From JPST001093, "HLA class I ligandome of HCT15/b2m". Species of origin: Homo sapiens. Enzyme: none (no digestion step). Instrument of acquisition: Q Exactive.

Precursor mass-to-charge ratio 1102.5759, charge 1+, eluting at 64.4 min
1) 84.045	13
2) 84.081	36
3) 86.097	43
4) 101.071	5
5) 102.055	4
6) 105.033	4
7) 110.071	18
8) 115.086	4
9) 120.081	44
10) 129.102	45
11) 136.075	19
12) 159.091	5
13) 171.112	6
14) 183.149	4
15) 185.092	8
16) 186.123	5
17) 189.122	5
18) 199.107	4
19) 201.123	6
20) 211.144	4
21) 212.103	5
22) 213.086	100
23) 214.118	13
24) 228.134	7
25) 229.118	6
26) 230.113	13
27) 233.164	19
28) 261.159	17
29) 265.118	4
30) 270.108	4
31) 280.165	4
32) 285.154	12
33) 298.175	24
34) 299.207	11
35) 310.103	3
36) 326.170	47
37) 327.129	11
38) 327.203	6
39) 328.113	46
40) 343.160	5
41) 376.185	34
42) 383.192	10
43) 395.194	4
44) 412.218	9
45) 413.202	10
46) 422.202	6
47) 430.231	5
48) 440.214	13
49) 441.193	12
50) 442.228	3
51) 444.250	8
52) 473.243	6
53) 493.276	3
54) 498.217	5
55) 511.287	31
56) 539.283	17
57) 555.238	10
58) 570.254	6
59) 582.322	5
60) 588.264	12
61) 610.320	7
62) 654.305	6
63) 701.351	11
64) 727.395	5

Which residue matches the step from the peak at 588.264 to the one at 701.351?
The spacing comes out at 113.087. That corresponds to leucine or isoleucine (L/I), residue mass 113.084.

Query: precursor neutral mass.
Taking the proton mass 1.00728 off the m/z and then multiplying by 1 gives 1101.569 Da.

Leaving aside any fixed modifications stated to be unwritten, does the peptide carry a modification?
No reportable modification.

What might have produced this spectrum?
FLDPDIGGVAV
Certainty: confident, 99%
Close rivals: -

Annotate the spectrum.
86.097,immonium L/I
120.081,immonium F
171.112,y2-H2O
189.122,y2
214.118,internal GGV
228.134,internal IGG
233.164,a2
261.159,b2
285.154,internal GGVA
326.170,internal LDP
327.203,y4-H2O
328.113,internal DPD
343.160,internal DIGG
376.185,b3
383.192,internal PDIG
440.214,internal PDIGG
441.193,internal LDPD
539.283,internal PDIGGV
570.254,b5-H2O
588.264,b5
701.351,b6
727.395,y8